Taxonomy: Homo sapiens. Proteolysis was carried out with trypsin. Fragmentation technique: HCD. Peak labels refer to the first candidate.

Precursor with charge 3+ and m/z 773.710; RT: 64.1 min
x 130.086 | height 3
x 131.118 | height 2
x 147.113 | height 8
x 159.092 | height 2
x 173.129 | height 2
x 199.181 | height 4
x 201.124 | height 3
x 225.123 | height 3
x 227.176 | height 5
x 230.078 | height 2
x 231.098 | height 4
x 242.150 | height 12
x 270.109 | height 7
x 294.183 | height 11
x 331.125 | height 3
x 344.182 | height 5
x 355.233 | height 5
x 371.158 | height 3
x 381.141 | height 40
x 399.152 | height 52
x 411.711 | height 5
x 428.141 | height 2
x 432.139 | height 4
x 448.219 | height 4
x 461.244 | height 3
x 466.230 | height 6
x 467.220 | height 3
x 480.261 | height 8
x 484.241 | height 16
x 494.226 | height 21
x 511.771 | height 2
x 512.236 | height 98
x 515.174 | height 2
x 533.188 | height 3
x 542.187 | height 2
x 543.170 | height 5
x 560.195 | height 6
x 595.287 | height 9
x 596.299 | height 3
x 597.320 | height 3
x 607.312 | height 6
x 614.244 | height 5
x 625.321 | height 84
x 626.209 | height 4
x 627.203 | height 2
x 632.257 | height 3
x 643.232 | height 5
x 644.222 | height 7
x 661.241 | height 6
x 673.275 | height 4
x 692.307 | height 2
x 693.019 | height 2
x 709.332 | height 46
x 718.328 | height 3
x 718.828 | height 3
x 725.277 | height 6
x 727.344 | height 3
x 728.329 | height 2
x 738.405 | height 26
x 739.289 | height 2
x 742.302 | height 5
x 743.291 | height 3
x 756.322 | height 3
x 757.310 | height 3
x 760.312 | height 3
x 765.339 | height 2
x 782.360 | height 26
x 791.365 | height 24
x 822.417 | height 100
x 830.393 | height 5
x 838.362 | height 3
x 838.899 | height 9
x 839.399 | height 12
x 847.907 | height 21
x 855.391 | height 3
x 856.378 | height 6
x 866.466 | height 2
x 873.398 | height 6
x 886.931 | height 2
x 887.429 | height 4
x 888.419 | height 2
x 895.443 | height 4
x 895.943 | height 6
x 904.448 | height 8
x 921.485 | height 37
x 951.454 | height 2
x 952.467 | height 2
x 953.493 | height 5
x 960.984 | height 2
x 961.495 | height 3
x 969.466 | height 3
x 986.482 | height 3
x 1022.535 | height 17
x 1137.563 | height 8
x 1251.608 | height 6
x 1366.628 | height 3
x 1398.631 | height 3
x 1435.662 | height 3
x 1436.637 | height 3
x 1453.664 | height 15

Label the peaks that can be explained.
mz,ion
147.113,y(1)
294.183,y(2)
480.261,y(3)
595.287,y(4)
709.332,y(5)
822.417,y(6)
411.711,y(6)++
921.485,y(7)
461.244,y(7)++
1022.535,y(8)
511.771,y(8)++
1137.563,y(9)
1251.608,y(10)
1366.628,y(11)
1453.664,y(12)
791.365,y(13)++
847.907,y(14)++
904.448,y(15)++
960.984,y(16)++
270.109,b(3)
399.152,b(4)
512.236,b(5)
625.321,b(6)
738.405,b(7)
866.466,b(8)
953.493,b(9)
1398.631,b(13)
130.086,y(1)-NH3
692.307,y(5)-NH3
1435.662,y(12)-H2O
1436.637,y(12)-NH3
718.328,y(12)-H2O++
718.828,y(12)-NH3++
782.360,y(13)-H2O++
838.899,y(14)-H2O++
839.399,y(14)-NH3++
895.443,y(15)-H2O++
895.943,y(15)-NH3++
381.141,b(4)-H2O
494.226,b(5)-H2O
607.312,b(6)-H2O
371.158,a(4)
484.241,a(5)
173.129,int TV-CO
199.181,int LL-CO
201.124,int TV
227.176,int LL
230.078,int DN
231.098,int TE
242.150,int IQ
331.125,int QSD
344.182,int TEL
355.233,int LIQ
432.139,int SDND
159.092,immonium W

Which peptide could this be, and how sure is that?
(-17.03)-QGTELLIQSDNDTVINDWFK 99%

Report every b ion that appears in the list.
b3, b4, b5, b6, b7, b8, b9 and b13.

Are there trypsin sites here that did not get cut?
No, none.

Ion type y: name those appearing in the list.
y1, y2, y3, y4, y5, y6, y7, y8, y9, y10, y11, y12, y13, y14, y15 and y16.

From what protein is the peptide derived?
Rho GTPase-activating protein 12 (ARHGAP12, Q8IWW6), residues 549 to 568.